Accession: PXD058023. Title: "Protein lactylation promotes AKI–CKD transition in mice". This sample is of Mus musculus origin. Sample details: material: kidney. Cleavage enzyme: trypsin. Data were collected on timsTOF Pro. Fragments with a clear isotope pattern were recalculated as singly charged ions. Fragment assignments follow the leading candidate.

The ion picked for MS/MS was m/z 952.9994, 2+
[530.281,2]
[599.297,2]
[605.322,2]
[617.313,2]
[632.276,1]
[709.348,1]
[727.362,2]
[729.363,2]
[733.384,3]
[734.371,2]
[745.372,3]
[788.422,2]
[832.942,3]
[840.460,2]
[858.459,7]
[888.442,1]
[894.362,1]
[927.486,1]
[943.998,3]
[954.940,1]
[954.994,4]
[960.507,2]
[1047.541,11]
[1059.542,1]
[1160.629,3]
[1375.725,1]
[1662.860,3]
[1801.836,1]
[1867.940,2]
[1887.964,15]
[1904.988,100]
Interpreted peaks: 605.322 is y4, 733.384 is y5, 960.507 is y7, 1047.541 is y8, 1160.629 is y9, 1375.725 is y11, 788.422 is y13++, 1662.860 is y14, 530.281 is b5, 617.313 is b6, 745.372 is b7, 858.459 is b8, 1059.542 is b10, 599.297 is b6-H2O, 727.362 is b7-H2O, 840.460 is b8-H2O, 927.486 is b9-H2O, 943.998 is prec-H2O++, 1904.988 is prec
First choice: IESLSSQLSNLQK[+86.0368]ESR
Confidence in the match: 0.85
Runners-up: none of these (prob. 0.15)
PTMs: hydroxyisobutyrylation on K13
Formula: C79H137N23O31
Calculated mass: 1903.9851 Da
Bonds covered: 10 of 15
Source protein: Lamin-B1 (Lmnb1, P14733)
Species: Mus musculus
Observed mass: 1903.984 Da
Order taken from the database: I1-E2, L4-S5, K13-R16